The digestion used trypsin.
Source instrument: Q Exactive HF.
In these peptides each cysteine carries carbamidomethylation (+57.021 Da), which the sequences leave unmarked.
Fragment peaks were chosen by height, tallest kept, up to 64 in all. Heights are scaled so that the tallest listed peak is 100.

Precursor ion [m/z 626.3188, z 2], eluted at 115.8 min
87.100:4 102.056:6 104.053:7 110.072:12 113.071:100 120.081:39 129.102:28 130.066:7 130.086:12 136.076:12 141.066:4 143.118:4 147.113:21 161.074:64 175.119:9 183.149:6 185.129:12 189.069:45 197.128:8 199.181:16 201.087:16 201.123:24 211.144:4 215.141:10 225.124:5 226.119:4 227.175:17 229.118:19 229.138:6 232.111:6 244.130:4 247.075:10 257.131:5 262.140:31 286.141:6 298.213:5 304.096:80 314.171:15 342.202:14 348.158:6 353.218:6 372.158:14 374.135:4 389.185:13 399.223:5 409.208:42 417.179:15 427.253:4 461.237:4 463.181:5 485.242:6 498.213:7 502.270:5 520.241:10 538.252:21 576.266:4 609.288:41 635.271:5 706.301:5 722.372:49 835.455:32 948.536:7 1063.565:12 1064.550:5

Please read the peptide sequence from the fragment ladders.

The precursor, m/z 626.3188 with charge state 2+, has neutral mass 1250.623 Da.

The y series is read from the C-terminus and starts from water plus a proton (19.018):
y1 147.113: +128.095 = K
y2 262.140: +115.027 = D
y3 409.208: +147.068 = F
y4 538.252: +129.044 = E
y5 609.288: +71.036 = A
y6 722.372: +113.084 = L/I
y7 835.455: +113.083 = L/I
y8 948.536: +113.081 = L/I
y9 1063.565: +115.029 = D
Spacing between the final y ion and MH+: 188.07 = a gap (could be G + M, or S + T, in either order)

From the N-terminus, the b series, with one proton (1.007) as its origin:
b2 189.069: +188.062 = a gap (could be G + M, or S + T, in either order)
b3 304.096: +115.027 = D
b4 417.179: +113.083 = L/I

From these steps alone: (188.062 Da)DLLLAEFDK. Leu and Ile weigh the same, so both are written L.

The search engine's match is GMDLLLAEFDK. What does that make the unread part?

GM accounts for the 188.062 gap (calc. 188.062).
The whole peptide comes to 1250.622 Da, against 1250.623 measured.

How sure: almost certain, 99%
Assignments: 102.056 (Imm-E); 104.053 (Imm-M); 120.081 (Imm-F); 129.102 (y1-18); 130.086 (y1-17); 147.113 (y1); 161.074 (a2); 185.129 (internal LA); 189.069 (b2); 199.181 (internal LL-28); 201.087 (internal AE); 201.123 (internal DL-28); 227.175 (internal LL); 229.118 (internal DL); 244.130 (y2-18); 247.075 (internal MD); 262.140 (y2); 298.213 (internal LLA); 304.096 (b3); 314.171 (internal LAE); 342.202 (internal DLL); 348.158 (internal AEF); 389.185 (a4); 409.208 (y3); 417.179 (b4); 427.253 (internal LLAE); 461.237 (internal LAEF); 463.181 (internal AEFD); 520.241 (y4-18); 538.252 (y4); 609.288 (y5); 722.372 (y6); 835.455 (y7); 948.536 (y8); 1063.565 (y9)